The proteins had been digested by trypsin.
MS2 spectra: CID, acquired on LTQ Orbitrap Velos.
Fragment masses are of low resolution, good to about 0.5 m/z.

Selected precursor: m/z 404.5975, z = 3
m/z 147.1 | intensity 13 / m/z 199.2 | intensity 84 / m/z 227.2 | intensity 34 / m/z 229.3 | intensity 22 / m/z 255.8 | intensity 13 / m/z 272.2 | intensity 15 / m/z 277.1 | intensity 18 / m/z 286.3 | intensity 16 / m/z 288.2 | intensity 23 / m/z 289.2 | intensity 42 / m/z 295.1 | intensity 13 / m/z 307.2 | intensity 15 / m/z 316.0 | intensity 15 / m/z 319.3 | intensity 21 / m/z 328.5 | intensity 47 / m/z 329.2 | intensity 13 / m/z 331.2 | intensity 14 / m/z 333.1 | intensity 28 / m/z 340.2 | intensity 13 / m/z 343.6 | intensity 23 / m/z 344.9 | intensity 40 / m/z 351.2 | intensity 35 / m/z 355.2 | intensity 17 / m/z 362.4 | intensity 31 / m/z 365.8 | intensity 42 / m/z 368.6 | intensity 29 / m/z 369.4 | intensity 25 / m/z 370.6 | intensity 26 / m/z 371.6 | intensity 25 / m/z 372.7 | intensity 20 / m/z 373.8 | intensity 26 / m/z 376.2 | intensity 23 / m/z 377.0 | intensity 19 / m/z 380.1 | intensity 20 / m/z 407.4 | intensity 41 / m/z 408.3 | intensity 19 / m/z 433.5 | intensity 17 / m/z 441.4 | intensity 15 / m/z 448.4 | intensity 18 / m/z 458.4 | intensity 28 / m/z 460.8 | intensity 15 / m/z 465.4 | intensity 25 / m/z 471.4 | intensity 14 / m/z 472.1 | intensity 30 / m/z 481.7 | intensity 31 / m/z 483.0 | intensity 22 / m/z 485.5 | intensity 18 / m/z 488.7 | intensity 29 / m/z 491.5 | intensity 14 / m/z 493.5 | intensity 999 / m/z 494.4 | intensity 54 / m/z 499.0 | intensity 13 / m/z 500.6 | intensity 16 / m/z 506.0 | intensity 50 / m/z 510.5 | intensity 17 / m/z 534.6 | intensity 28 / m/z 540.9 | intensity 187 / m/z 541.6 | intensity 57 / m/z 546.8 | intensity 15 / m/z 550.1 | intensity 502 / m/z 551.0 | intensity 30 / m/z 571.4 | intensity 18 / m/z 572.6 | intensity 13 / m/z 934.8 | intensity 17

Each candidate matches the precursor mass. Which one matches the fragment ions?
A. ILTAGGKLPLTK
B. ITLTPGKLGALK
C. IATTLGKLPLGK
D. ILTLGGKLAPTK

Answer: A
Ion types: b and y; matched: 11 for A, 7 for B, 7 for C and 9 for D.

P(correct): 0.99
Peak labels: a2 (199.2), b2 (227.2), b3 (328.5), y8++ (407.4), y4 (458.4), b10++ (483.0), y10++ (493.5), y11-H2O++ (540.9), y11++ (550.1)